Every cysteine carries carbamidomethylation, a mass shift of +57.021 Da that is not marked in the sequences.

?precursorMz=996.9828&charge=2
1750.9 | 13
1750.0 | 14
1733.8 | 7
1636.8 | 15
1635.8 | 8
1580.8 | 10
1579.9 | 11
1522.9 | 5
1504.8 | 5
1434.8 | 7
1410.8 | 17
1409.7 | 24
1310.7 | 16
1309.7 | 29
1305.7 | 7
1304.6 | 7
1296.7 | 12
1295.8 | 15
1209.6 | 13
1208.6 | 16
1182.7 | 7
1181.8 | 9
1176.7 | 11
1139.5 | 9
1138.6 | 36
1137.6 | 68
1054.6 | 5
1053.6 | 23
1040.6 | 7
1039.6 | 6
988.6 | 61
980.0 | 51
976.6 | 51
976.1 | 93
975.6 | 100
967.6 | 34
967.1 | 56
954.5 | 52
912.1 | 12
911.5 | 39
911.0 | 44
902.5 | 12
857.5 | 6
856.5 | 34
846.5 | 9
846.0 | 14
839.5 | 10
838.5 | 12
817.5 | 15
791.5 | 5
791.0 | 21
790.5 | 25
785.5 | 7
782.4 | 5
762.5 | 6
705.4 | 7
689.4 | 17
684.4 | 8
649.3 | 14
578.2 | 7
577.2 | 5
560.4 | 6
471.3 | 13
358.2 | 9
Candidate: [Carbamyl]-ELQGLNNQVHQEAMNPK
Assignment confidence: good
Not ruled out: none in contention
Modified residues: carbamylation on the N-terminus | Mass error: +1.4 ppm | Intensity explained: 31% | Cleavages seen: 13 of 16 | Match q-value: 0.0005
Peak identities: {"954.5": "y8", "911.0": "y16(2+)", "790.5": "y14(2+)", "1409.7": "y12", "1053.6": "y9", "1410.8": "y12 13C", "689.4": "y6", "1295.8": "y11", "817.5": "y7", "1750.0": "b15", "1750.9": "b15 13C", "471.3": "b4", "1296.7": "y11 13C", "1579.9": "y14", "1176.7": "b10", "1580.8": "y14 13C", "1181.8": "y10", "358.2": "y3", "1635.8": "b14", "705.4": "y12(2+)", "1304.6": "b11", "1305.7": "b11 13C", "1182.7": "y10 13C", "560.4": "y5", "1039.6": "b9", "1054.6": "y9 13C", "1522.9": "y13"}

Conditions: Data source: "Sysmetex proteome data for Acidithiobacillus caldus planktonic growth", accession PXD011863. Species sampled: Acidithiobacillus caldus. Experimental condition: material: planktonic cells. Peptides were produced with trypsin as the protease. The measurements were made on LTQ Orbitrap Elite. The fragment scans are low resolution (about ±0.5 m/z).